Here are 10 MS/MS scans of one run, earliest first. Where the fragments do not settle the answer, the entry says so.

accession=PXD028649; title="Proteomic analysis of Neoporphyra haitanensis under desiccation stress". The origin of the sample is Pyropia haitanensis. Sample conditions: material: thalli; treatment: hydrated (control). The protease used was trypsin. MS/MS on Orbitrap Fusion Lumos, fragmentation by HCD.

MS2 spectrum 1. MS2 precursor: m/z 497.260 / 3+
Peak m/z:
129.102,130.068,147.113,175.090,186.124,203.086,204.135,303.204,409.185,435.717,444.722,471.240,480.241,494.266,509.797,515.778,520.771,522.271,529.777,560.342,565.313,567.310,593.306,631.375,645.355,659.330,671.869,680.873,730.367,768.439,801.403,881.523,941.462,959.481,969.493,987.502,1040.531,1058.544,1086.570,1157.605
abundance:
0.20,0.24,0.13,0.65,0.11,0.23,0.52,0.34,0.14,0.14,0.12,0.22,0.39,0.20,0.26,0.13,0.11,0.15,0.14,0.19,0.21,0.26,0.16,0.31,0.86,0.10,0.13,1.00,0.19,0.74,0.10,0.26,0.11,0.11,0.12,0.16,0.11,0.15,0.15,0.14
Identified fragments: none made
Best match: unassigned
Measured neutral mass: 1488.758 Da

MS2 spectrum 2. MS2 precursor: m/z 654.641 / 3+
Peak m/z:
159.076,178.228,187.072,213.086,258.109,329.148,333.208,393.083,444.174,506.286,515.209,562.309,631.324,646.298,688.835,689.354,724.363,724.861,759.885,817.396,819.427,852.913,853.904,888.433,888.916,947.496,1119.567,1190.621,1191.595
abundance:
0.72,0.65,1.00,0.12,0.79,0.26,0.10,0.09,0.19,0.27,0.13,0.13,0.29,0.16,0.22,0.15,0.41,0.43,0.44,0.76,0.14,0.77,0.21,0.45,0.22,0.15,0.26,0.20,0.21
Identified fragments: 1191.60: y14; 187.07: b2; 258.11: b3; 444.17: b5; 515.21: b6; 159.08: a2; 329.15: int ADAA
Best match: ADADAAQQAASEAAAVAASTTA
Probability correct: 60%
Measured neutral mass: 1960.901 Da

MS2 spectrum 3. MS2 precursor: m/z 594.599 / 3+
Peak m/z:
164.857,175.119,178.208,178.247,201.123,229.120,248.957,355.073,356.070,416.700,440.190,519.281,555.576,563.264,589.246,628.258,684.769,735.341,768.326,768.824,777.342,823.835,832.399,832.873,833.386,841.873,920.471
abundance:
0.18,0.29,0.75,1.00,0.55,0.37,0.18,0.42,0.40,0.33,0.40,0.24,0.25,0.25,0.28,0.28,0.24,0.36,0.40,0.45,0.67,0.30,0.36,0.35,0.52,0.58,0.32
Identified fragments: 175.12: y1; 735.34: y6; 832.40: y7; 416.70: y7 2+; 628.26: y12 2+; 777.34: y15 2+; 841.87: y16 2+; 229.12: b2; 768.33: y15-H2O 2+; 768.82: y15-NH3 2+; 201.12: a2
Best match: VENAIADGAAPSEAWSR + a calcium ion in place of two protons (+37.947 Da) (site open)
Probability correct: 40%
Measured neutral mass: 1780.775 Da

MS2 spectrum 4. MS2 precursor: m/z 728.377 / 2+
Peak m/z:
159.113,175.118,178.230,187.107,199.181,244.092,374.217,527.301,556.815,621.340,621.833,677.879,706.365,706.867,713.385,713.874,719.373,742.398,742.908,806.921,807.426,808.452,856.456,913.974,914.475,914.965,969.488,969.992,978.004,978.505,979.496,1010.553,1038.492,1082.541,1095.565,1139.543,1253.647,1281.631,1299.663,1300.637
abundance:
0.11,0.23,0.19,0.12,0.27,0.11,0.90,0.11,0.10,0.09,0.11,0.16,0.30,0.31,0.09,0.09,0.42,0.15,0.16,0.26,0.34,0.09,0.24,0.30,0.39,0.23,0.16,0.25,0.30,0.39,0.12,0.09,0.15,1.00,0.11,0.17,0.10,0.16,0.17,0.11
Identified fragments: none made
Best match: unidentified
Measured neutral mass: 1454.739 Da

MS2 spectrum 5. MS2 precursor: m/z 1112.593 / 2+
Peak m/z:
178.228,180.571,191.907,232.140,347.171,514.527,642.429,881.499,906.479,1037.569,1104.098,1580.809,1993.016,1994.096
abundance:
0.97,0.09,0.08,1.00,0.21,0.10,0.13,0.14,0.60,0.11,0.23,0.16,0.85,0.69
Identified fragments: 232.14: y2; 347.17: y3; 881.50: y8; 1037.57: y9; 906.48: y17 2+; 1993.02: b19; 1104.10: p-NH3 2+
Best match: ALLDSGAVVMTERPVQPLN(+0.98)GR
Probability correct: 90%
Modified residues: deamidation on N19
Measured neutral mass: 2223.171 Da

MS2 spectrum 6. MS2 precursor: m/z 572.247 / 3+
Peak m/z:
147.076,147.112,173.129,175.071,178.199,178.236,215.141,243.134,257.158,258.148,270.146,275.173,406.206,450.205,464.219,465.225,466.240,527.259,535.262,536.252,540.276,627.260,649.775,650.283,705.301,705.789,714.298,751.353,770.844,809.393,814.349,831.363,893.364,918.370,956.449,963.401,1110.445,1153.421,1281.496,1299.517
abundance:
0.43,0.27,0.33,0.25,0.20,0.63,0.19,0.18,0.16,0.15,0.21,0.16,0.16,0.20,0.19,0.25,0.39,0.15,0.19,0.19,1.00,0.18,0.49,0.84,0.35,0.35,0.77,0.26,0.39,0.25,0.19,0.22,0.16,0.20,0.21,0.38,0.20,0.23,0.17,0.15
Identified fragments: none made
Best match: no confident match
Measured neutral mass: 1713.719 Da

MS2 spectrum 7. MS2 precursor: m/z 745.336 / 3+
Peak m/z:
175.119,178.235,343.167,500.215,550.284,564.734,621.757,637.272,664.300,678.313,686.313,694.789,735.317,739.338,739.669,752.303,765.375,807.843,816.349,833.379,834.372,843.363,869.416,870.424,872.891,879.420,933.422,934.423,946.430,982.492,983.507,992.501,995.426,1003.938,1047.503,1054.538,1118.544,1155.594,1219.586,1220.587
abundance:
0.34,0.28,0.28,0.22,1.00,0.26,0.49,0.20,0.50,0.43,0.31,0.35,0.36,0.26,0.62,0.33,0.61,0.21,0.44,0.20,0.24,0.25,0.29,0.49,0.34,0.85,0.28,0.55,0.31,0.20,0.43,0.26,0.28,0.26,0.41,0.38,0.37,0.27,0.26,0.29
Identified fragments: 175.12: y1; 550.28: y4; 765.38: y6; 879.42: y7; 992.50: y8; 694.79: y11 2+; 752.30: y12 2+; 816.35: y13 2+; 872.89: y14 2+; 946.43: y15 2+; 1003.94: y16 2+; 343.17: b4; 500.22: b9 2+; 564.73: b10 2+; 621.76: b11 2+; 735.32: b13 2+; 807.84: y13-NH3 2+; 995.43: y16-NH3 2+; 739.34: p-H2O 3+; 739.67: p-NH3 3+
Best match: GGLDFLKDDENINSQPFMR, carrying a calcium ion in place of two protons (+37.947 Da) at an undetermined site
Probability correct: 90%
Measured neutral mass: 2232.986 Da

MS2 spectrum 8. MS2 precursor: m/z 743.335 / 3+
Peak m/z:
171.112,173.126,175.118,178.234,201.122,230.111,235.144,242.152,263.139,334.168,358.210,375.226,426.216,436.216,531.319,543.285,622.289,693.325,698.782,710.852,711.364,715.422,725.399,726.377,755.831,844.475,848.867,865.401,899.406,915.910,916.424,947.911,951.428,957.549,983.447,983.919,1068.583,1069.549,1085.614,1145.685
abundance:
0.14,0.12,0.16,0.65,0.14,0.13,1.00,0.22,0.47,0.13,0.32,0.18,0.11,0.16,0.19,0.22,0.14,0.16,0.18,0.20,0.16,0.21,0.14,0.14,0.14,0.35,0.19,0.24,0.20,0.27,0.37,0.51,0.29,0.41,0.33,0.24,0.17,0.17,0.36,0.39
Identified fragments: 436.22: y4; 622.29: y6; 693.33: y7; 865.40: y9; 848.87: y16 2+; 947.91: y18 2+; 983.45: y19 2+; 263.14: b2; 915.91: y18-CH4SO 2+; 951.43: y19-CH4SO 2+; 235.14: a2
Best match: YVAPTSVEEAYMTAAADAAM(+15.99)K with a sodium ion in place of a proton (+21.982 Da) (unlocalised)
Probability correct: 40%
Measured neutral mass: 2226.983 Da

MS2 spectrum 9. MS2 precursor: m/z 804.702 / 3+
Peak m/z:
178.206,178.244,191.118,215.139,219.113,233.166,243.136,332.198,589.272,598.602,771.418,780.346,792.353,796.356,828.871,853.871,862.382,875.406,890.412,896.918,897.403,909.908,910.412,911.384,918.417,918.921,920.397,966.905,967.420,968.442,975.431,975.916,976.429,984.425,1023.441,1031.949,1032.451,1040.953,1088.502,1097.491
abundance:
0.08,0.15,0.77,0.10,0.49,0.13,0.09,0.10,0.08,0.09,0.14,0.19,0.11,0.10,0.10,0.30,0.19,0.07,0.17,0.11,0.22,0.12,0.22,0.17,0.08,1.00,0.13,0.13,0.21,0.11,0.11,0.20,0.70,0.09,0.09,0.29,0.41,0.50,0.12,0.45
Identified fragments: none made
Best match: unknown
Measured neutral mass: 2411.084 Da

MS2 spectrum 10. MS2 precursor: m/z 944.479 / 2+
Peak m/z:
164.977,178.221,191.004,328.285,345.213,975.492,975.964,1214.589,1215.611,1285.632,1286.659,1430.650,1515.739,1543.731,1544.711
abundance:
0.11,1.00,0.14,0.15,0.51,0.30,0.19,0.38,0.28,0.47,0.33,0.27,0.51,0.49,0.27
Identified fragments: 345.21: y3; 1214.59: y12; 1285.63: y13; 1430.65: b14; 1543.73: b15; 1515.74: a15
Best match: LNDFLASASFVDGALPTK and a sodium ion in place of a proton (+21.982 Da), position not fixed by the fragments
Probability correct: 40%
Measured neutral mass: 1886.943 Da